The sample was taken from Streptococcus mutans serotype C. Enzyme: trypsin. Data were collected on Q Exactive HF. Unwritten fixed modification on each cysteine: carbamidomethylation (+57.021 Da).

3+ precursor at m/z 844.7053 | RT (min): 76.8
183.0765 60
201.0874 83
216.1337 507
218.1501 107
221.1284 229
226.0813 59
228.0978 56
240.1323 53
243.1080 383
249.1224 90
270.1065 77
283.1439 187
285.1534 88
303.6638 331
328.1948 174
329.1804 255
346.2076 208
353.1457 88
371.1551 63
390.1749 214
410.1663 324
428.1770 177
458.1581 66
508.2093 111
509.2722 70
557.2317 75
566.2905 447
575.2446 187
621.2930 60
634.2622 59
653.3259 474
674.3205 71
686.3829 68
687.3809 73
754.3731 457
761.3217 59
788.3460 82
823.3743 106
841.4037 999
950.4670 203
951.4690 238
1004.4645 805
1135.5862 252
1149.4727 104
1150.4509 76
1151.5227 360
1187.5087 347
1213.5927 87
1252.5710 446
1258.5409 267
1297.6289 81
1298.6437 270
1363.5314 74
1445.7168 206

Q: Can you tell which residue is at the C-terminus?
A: K (lysine).

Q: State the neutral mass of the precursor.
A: 2531.094 Da, the result of (m/z minus 1.00728) times 3.

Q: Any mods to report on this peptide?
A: None to report.

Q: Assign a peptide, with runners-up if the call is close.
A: EASTGFVNDGNGMTFYSTSGYQAK
Assignment confidence: almost certain

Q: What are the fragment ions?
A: 183.0765 is b2-H2O, 201.0874 is b2, 218.1501 is y2, 221.1284 is int TF-CO, 249.1224 is int TF, 270.1065 is b3-H2O, 328.1948 is y3-H2O, 329.1804 is y3-NH3, 346.2076 is y3, 371.1551 is b4-H2O, 428.1770 is b5-H2O, 509.2722 is y4, 566.2905 is y5, 575.2446 is b6-H2O, 653.3259 is y6, 674.3205 is b7-H2O, 754.3731 is y7, 788.3460 is b8-H2O, 841.4037 is y8, 1004.4645 is y9, 1149.4727 is b12, 1151.5227 is y10, 1252.5710 is y11, 1363.5314 is b14-H2O

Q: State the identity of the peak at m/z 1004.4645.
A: The peak at m/z 1004.4645 comes from y9, that is, the last 9 residues (YSTSGYQAK), charge 1+.